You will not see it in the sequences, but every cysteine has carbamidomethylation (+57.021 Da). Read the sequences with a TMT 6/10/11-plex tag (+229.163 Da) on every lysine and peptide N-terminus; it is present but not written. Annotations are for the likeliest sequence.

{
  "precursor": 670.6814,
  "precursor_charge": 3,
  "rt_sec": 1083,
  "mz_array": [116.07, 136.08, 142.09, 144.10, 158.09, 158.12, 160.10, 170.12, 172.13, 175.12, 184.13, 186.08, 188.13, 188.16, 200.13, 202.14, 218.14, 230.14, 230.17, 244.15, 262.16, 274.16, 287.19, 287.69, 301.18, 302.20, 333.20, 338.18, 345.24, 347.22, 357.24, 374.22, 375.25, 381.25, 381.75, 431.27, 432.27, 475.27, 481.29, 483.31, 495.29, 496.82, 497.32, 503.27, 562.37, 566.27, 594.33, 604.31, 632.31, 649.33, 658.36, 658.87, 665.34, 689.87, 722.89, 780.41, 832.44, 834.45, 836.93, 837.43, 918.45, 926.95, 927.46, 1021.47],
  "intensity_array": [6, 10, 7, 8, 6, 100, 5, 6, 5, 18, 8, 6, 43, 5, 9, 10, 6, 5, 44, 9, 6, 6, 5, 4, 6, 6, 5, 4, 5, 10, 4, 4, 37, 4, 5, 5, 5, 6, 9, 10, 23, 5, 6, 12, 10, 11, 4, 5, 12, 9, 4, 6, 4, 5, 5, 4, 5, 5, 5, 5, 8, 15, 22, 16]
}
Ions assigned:
* 175.12 = y1 +R
* 338.18 = y2 +Y
* 566.27 = y4 +NN
* 1021.47 = y8
* 689.87 = y9++ +K
* 287.19 = b1 +G
* 374.22 = b2 +S
* 503.27 = b3 +E
* 632.31 = b4 +E
* 495.29 = b5++ +K
* 594.33 = b7++ +PT
* 658.36 = b8++ +Q
* 722.89 = b9++ +E
* 836.93 = b11++ +NN
* 158.09 = y1-NH3
* 475.27 = a3
* 604.31 = a4
* 136.08 = imm(Y)
* 230.17 = tag ion
* 658.87 = b8++ iso1
* 837.43 = b11++ iso1
Putative IDs:
1. GSEEKPTQENNYR | 99%
Modifications: only the fixed ones
Molecular formula: C79[13C]8H138N22[15N]2O30
Calculated mass: 2009.0220 Da
Precursor error: +0.2 ppm
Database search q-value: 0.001
Protein: Sodium-dependent phosphate transporter 2 (Slc20a2, Q80UP8)
Protein positions: 366-378
Precursor neutral mass: 2009.022 Da

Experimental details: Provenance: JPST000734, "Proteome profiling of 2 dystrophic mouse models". Organism of origin: Mus musculus. The sample: strain: C57BL/6 background; material: tibialis anterior muscle; health: mixed: healthy and Duchenne muscular dystrophy models; multiplexed genotypes: wild type, mdx, mdx52 (3 mice each); fraction: IEF fraction 64. Proteolysis: trypsin. Instrument and fragmentation method: Q Exactive, HCD.